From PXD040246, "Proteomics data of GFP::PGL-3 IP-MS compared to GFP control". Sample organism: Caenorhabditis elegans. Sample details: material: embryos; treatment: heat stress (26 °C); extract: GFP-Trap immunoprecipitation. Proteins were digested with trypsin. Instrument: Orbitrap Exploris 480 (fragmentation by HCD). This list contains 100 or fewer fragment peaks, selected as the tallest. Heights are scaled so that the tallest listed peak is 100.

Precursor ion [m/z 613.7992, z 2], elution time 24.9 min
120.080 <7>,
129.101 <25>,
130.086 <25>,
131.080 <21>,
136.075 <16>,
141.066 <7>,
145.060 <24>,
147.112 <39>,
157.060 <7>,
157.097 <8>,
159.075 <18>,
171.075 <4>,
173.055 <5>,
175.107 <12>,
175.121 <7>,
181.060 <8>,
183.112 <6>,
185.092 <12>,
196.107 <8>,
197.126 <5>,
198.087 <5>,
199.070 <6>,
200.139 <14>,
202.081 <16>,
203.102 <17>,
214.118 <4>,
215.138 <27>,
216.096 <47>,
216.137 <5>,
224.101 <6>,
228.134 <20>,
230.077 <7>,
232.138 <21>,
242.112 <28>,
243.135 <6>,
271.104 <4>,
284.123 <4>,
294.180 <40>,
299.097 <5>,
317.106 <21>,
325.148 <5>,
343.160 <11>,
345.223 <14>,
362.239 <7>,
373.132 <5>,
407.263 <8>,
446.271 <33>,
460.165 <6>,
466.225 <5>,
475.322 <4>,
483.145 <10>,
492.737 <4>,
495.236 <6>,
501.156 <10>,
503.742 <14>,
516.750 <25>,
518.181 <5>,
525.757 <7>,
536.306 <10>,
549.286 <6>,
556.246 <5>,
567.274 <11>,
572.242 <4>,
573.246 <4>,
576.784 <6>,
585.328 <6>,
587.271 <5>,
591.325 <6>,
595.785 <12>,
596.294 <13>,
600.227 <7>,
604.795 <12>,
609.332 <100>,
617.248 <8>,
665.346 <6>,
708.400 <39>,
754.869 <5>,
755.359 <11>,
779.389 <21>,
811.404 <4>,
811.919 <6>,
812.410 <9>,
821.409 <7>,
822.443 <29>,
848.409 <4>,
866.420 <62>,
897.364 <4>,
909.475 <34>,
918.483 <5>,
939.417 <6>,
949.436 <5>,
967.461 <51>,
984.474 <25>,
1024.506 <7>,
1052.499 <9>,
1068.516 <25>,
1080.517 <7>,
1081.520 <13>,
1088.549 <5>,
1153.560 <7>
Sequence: GTTTSNEEIFK
How sure: very high
Precursor mass error: +1.0 ppm; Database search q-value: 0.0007; Protein's organism: Caenorhabditis elegans; Measured neutral mass: 1225.584 Da; Residues the ladder does not order: G1-T2
Peaks accounted for: y1 = 147.112, y2 = 294.180, y3 = 407.263, y4 = 536.306, y5 = 665.346, y6 = 779.389, y7 = 866.420, y8 = 967.461, y9 = 1068.516, b2 = 159.075, y1-H2O = 129.101, y1-NH3 = 130.086, y7-H2O = 848.409, y9-H2O++ = 525.757, b2-H2O = 141.066, b3-H2O = 242.112, b4-H2O = 343.160, a2 = 131.080, precursor-H2O++ = 604.795, int. NEE = 373.132, int. SNEE = 460.165, immonium F = 120.080